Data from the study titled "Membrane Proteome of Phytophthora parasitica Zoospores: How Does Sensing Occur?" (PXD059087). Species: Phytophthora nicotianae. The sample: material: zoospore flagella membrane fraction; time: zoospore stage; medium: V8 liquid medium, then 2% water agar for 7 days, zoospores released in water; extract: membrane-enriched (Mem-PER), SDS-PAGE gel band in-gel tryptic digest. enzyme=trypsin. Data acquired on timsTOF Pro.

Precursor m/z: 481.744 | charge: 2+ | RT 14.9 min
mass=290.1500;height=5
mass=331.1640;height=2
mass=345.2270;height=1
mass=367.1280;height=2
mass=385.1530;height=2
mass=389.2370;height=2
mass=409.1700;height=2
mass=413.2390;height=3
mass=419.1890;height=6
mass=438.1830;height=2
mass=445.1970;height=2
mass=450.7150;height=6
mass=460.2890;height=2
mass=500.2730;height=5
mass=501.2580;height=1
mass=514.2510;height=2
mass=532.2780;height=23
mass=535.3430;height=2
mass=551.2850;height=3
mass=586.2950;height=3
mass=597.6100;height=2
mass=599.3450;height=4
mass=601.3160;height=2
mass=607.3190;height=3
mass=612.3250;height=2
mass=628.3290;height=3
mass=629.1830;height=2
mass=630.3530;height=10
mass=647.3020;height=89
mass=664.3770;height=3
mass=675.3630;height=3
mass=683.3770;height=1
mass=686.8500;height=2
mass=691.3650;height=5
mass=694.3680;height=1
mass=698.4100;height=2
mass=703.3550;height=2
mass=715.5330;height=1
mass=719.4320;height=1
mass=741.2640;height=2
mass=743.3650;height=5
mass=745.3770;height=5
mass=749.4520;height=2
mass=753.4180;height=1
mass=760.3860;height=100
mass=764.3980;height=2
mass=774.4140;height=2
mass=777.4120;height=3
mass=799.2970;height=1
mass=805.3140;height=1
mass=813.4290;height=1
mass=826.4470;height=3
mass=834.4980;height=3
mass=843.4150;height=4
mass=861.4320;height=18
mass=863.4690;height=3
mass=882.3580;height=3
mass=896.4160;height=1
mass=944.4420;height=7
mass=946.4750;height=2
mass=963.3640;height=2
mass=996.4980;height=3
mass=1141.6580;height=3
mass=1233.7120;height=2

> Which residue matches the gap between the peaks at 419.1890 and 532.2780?
Peak-to-peak difference 113.0890; matches leucine or isoleucine (L/I), residue mass 113.0841.

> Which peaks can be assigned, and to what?
y2 +DR (290.15), y3 +E (419.19), y4 +L (532.28), y5 +D (647.30), y6 +I (760.39), y7 +T (861.43), y6-NH3 (743.37), y7-H2O (843.42)

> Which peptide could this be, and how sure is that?
TTIDLEDR
Confidence in the match: 99%

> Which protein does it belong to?
C2 domain-containing protein (L917_01601, W2LYU8), residues 1427 to 1434; the same sequence is also encoded elsewhere (other genes: 2).